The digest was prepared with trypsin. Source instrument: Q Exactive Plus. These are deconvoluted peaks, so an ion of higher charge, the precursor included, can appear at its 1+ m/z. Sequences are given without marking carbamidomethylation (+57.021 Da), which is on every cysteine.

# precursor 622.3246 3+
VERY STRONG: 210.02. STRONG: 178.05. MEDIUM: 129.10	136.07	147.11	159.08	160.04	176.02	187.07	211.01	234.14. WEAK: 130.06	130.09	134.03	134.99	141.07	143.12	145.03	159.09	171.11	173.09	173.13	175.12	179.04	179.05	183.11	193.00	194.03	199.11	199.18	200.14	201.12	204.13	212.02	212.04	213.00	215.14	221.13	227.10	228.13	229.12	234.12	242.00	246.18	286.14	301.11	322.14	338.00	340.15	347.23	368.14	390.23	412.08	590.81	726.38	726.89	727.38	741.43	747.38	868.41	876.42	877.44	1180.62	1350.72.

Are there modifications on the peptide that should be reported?
None to report.

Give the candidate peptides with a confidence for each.
DANLTGLSDNKEIFLSK (confidence 99%)

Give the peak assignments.
159.08 -> a2, 129.10 -> y1-18, 187.07 -> b2, 147.11 -> y1, 234.14 -> y2, 130.09 -> y1-17, 301.11 -> b3, 1180.62 -> y10, 347.23 -> y3, 1350.72 -> y12, 726.38 -> y13^2, 590.81 -> y10^2

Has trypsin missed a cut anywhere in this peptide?
1, located after K11.

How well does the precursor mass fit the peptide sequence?
Calculated m/z 622.3265 implies an error of -3.1 ppm.

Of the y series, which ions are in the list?
y1, y2, y3, y10, y12 and y13.